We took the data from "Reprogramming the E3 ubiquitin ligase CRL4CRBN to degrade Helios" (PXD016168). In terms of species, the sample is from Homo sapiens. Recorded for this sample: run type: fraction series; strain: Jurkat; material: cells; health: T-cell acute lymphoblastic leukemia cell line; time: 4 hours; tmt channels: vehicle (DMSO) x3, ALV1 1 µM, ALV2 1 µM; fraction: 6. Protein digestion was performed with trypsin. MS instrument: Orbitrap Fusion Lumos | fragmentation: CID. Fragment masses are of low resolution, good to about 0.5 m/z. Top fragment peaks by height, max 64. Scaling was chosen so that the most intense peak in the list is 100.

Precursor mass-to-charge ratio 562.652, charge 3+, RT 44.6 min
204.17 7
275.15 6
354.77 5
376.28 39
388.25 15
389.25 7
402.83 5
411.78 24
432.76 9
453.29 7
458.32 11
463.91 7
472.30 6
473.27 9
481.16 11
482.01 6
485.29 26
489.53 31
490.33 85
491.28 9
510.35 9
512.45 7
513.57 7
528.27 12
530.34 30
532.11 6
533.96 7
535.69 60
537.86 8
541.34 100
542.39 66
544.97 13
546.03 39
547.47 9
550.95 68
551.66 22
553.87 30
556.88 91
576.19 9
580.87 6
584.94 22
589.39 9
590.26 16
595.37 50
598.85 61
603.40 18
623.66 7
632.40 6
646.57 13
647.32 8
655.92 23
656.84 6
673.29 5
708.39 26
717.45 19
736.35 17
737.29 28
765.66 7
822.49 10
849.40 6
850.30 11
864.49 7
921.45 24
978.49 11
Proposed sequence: [+229.1629]-LDHINM[+15.9949]NLNK[+229.1629]
Estimated confidence: 0.99
Runners-up: none
Modified residues: a TMT 6/10/11-plex tag on the N-terminus, oxidation on M6 and a TMT 6/10/11-plex tag on K10
Elemental formula: C67[13C]8H126N18[15N]2O21S
Explained intensity: 46%
Backbone bonds with an ion: 8 of 9
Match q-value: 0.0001
Protein match: Erbin (ERBIN, Q96RT1)
Measured neutral mass: 1684.934 Da
Matched peaks:
354.77,b4++
376.28,y1
402.83,b5-H2O++
411.78,b5++
432.76,y5++
458.32,b2
472.30,y2-H2O
473.27,y2-NH3
485.29,b6++
489.53,y6++
490.33,y2
491.28,y2 isotope
546.03,y7++
556.88,precursor-H2O+++
595.37,b3
598.85,b8++
603.40,y3
647.32,b9-NH3++ or b9-H2O++
655.92,b9++
708.39,b4
717.45,y4
822.49,b5
864.49,y5
978.49,y6